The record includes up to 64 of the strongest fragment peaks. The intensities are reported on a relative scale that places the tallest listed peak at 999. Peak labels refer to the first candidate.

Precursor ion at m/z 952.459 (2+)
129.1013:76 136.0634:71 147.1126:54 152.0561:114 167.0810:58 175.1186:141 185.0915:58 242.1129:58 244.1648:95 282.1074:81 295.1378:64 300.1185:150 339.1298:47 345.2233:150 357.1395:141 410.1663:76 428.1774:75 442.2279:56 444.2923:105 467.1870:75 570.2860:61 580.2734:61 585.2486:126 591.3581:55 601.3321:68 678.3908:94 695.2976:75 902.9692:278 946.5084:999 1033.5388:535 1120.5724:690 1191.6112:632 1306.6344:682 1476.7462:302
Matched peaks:
m/z 175.1186: y1
m/z 345.2233: y3
m/z 444.2923: y4
m/z 591.3581: y5
m/z 678.3908: y6
m/z 946.5084: y9
m/z 1033.5388: y10
m/z 1120.5724: y11
m/z 1191.6112: y12
m/z 1306.6344: y13
m/z 1476.7462: y15
m/z 428.1774: b5
m/z 295.1378: b4-H2O
m/z 410.1663: b5-H2O
m/z 467.1870: b6-H2O
m/z 580.2734: b7-H2O
m/z 695.2976: b8-H2O
m/z 167.0810: internal PS-H2O
m/z 185.0915: internal PS
m/z 242.1129: internal GPS
m/z 282.1074: internal PSD-H2O
m/z 300.1185: internal PSD
m/z 357.1395: internal GPSD
m/z 585.2486: internal PSDGLD
Potential peptides:
1. AGPSDGLDASSPGNSFVGLR	99%
Elemental formula: C80H126N24O30 | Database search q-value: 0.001 | Protein: TP53-binding protein 1 (TP53BP1, Q12888) | Position in protein: 1471-1490 | Protein's organism: Homo sapiens

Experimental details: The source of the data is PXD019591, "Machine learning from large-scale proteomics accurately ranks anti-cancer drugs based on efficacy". This sample is of Homo sapiens origin. The sample: material: cancer cell line. Enzyme used for proteolysis: trypsin. Run on Q Exactive Plus.